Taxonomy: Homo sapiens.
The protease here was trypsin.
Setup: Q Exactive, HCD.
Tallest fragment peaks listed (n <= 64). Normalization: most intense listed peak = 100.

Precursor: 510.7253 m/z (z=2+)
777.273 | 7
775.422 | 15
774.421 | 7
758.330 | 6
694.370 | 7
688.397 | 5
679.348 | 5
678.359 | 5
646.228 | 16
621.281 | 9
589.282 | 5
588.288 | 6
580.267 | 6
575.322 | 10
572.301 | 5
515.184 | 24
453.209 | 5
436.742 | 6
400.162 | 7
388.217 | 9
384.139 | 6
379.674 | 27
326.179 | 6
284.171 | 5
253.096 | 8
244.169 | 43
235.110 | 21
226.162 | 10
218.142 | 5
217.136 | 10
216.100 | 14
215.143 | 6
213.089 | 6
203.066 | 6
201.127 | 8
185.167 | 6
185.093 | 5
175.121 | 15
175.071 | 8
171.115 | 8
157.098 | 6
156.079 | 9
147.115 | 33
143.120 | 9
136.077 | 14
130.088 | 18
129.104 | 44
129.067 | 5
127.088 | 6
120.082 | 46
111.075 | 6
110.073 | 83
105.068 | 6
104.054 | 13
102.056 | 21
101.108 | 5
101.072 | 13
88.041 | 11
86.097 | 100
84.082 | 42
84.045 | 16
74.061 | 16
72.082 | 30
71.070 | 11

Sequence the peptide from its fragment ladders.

With a charge of 2+, the precursor at m/z 510.7253 amounts to 1019.436 Da as a neutral molecule.

y ions: C-terminus first, starting mass water plus a proton (19.018):
y1 147.115: +128.097 = K
y2 244.169: +97.054 = P
y? 621.281: +377.112 = a gap that this step does not resolve
y? 758.330: +137.049 = H
Subtracting the last y ion from MH+: 262.11 = a gap consistent with D + F, or V + Y

With a proton (1.007) as the starting point, the b ladder from the N-terminus reads:
b? 400.162: +399.155 = a gap that this step does not resolve
b? 515.184: +115.022 = D
b? 646.228: +131.044 = M
b? 777.273: +131.045 = M
Delta mass, final b ion to full peptide (MH+ minus water): 225.16 = a gap consistent with K + P

These singly charged ions give only part of the sequence: <262.11>HDMMPK.

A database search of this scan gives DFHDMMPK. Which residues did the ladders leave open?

262.11 Da is DF, whose residues add up to 262.095.
Peptide mass: 1019.420 Da (calculated).

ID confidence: almost certain
Peak labels: 110.073 [immonium H], 120.082 [immonium F], 129.104 [y1-H2O], 244.169 [y2], 84.082 [immonium K-NH3], 147.115 [y1], 379.674 [y6 2+], 515.184 [b4], 235.110 [a2], 130.088 [y1-NH3], 646.228 [b5], 104.054 [immonium M], 88.041 [a1], 621.281 [y5], 400.162 [b3], 777.273 [b6], 384.139 [int. HDM], 758.330 [y6], 111.075 [immonium H 13C], 101.108 [immonium K], 453.209 [y7 2+]